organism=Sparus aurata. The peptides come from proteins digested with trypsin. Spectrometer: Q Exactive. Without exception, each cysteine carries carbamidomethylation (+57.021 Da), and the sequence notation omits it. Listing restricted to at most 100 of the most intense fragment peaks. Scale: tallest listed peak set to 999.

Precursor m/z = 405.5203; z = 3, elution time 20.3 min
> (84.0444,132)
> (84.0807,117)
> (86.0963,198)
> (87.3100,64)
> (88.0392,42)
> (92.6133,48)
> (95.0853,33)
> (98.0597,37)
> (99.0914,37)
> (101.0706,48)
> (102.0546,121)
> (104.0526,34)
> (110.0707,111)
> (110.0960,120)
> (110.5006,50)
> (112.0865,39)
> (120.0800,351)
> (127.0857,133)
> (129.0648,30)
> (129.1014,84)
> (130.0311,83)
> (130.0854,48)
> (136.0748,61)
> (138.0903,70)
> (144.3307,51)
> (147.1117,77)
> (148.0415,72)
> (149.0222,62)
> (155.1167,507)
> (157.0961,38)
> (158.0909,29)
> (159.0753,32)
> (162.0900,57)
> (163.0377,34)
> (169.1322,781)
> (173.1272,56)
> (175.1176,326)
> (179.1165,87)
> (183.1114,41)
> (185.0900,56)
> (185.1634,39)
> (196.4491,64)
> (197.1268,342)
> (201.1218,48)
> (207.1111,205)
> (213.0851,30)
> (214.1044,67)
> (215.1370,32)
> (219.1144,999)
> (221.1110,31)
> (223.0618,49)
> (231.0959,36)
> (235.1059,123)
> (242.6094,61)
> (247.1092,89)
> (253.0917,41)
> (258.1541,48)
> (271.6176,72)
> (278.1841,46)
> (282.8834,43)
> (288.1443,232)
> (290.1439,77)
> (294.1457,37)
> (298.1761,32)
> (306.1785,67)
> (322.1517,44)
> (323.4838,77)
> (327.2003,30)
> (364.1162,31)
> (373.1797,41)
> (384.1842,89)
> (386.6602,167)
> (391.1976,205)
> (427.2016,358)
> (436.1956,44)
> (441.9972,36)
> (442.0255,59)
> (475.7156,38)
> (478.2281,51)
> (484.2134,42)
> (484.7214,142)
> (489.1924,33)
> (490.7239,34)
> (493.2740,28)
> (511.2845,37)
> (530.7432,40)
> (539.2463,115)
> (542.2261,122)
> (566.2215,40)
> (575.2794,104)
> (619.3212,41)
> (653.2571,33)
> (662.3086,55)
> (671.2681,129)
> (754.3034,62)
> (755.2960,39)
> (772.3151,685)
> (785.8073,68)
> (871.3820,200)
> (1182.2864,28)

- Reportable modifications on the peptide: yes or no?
  Modified: yes (oxidation on M1).

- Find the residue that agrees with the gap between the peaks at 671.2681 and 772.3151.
  It works out to 101.0470, which fits threonine (T) (residue mass 101.0477).

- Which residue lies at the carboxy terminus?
  R, arginine.

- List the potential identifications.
  M[Oxidation]VPVTEDHDR [confident, 99%]

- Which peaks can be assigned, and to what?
  175.1176 → y1 +R
290.1439 → y2 +D
427.2016 → y3 +H
214.1044 → y3^2
542.2261 → y4 +D
271.6176 → y4^2
671.2681 → y5 +E
772.3151 → y6 +T
386.6602 → y6^2
871.3820 → y7 +V
436.1956 → y7^2
484.7214 → y8^2 +P
323.4838 → y8^3
247.1092 → b2 +M[Oxidation]V
158.0909 → y1-NH3
653.2571 → y5-H2O
754.3034 → y6-H2O
755.2960 → y6-NH3
475.7156 → y8-H2O^2
183.1114 → b2-CH4SO
219.1144 → a2
384.1842 → parent-CH4SO^3
298.1761 → PVT internal
84.0444 → Imm-E-H2O
88.0392 → Imm-D
102.0546 → Imm-E
104.0526 → Imm-M
110.0707 → Imm-H
112.0865 → Imm-R-NH3